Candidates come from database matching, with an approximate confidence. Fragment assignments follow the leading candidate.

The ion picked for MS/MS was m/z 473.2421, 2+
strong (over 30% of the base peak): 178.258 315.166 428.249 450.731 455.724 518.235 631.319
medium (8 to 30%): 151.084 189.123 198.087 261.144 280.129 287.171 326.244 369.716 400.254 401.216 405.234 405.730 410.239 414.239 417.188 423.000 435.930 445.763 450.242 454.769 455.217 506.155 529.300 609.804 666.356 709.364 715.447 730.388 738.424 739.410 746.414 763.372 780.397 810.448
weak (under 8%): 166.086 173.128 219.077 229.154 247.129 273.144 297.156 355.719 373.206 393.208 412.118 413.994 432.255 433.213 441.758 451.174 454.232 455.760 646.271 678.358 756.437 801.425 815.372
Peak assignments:
166.086  y1
280.129  y2
417.188  y3
518.235  y4
631.319  y5
730.388  y6
801.425  y7
401.216  y7(2+)
315.166  b4
428.249  b5
529.300  b6
666.356  b7
780.397  b8
198.087  b3-H2O
297.156  b4-H2O
410.239  b5-H2O
763.372  b8-NH3
287.171  a4
400.254  a5
Top candidate: GSAVITHNF (0.99)
Modified residues: none
Precursor error: -2.0 ppm
Explained intensity: 39%
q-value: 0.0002
Order not shown by the fragments: G1-S2

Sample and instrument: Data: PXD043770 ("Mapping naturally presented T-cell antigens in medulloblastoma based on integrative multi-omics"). The sample under study is from Homo sapiens. Sample details: material: brain tumor tissue; clinical group: medulloblastoma; extract: HLA class I immunoprecipitation (W6/32). Peptides analyzed as is, no protease digest. Spectra were acquired by CID fragmentation; the instrument was Orbitrap Fusion Lumos.